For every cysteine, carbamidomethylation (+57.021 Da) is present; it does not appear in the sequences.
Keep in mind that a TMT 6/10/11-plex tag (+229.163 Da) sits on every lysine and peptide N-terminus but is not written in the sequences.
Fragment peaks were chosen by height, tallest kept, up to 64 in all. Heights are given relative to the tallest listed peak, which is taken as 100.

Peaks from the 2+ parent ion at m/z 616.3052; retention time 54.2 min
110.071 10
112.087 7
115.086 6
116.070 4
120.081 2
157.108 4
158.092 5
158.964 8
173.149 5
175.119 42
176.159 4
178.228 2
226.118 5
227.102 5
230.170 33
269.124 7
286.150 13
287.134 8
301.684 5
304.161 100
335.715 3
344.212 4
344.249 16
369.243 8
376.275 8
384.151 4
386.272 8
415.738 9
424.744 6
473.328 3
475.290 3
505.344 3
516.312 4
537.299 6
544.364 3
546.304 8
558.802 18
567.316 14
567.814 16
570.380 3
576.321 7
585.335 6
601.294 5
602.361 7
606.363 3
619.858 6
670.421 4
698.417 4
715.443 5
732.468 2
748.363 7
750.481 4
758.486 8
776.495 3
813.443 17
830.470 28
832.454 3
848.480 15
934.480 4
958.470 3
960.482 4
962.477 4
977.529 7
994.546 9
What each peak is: 112.087 imm. R-NH3, 120.081 imm. F, 157.108 y1-H2O, 158.092 y1-NH3, 175.119 y1, 230.170 tag ion, 286.150 y2-H2O, 287.134 y2-NH3, 304.161 y2, 386.272 b1, 415.738 b5-H3PO4^2+, 505.344 a2, 516.312 b2-NH3, 567.316 precursor-H3PO4^2+, 567.814 precursor-H3PO4^2+ isotope, 601.294 y5-H3PO4, 602.361 b3-H3PO4, 715.443 b4-H3PO4, 748.363 y6-H3PO4, 830.470 b5-H3PO4
Putative peptide: RFS[+79.9663]LDER
Estimated confidence: confident, 99%
Other possibilities: none close
PTMs: phosphorylation on S3
Formula: C47[13C]4H84N14[15N]O18P
Error: -0.2 ppm
Explained intensity: 55%
From protein: Lysine-specific demethylase 3B (KDM3B, Q7LBC6)
Residues: 796-802
Protein's organism: Homo sapiens
Residues whose order the peaks leave open: F2-D5

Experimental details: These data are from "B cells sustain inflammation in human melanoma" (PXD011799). The origin of the sample is Homo sapiens. The protein sample was treated with trypsin for digestion. Instrument: Orbitrap Fusion Lumos, HCD.